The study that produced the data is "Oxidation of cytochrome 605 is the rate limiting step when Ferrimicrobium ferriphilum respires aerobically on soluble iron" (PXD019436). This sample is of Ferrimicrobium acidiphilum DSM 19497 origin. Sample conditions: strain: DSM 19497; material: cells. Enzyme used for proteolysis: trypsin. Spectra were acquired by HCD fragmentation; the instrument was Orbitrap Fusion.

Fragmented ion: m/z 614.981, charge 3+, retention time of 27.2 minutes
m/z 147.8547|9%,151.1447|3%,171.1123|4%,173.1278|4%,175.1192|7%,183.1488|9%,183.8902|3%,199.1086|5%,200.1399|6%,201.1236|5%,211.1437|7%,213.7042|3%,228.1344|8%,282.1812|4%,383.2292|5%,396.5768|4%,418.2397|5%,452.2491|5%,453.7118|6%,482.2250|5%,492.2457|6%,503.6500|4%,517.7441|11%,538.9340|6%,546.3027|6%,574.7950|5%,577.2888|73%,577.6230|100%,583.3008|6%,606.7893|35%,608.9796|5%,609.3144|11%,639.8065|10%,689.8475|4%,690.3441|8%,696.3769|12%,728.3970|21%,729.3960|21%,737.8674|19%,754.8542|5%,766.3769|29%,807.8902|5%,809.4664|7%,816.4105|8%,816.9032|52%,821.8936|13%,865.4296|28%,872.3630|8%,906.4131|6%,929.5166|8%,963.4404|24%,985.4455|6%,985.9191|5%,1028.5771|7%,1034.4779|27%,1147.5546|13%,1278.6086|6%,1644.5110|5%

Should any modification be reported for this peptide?
Yes. On the peptide: deamidation on Q14.

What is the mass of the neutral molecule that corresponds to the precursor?
Take the m/z, subtract 1.00728, multiply what remains by 3, and you get 1841.921 Da.

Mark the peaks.
* 577.6230 = y16^3+ iso1
* 577.2888 = y16^3+
* 816.9032 = y15^2+
* 766.3769 = y14^2+
* 865.4296 = y16^2+
* 1034.4779 = y9
* 963.4404 = y8
* 737.8674 = y13^2+
* 1147.5546 = y10
* 696.3769 = b7
* 609.3144 = prec-NH3^3+
* 517.7441 = y9^2+
* 639.8065 = y11^2+
* 183.1488 = a2
* 690.3441 = y5
* 211.1437 = b2
* 175.1192 = y1
* 809.4664 = b8
* 906.4131 = y7
* 1278.6086 = y11
* 453.7118 = y7^2+
* 807.8902 = y15-H2O^2+
* 452.2491 = int(PTGPV)
* 482.2250 = y8^2+
* 608.9796 = prec-H2O^3+
* 199.1086 = int(PT)
* 171.1123 = int(PT-CO)

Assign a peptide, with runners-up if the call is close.
LPTGPVMIAGSEEQ[Deamidated]KER - high, 95%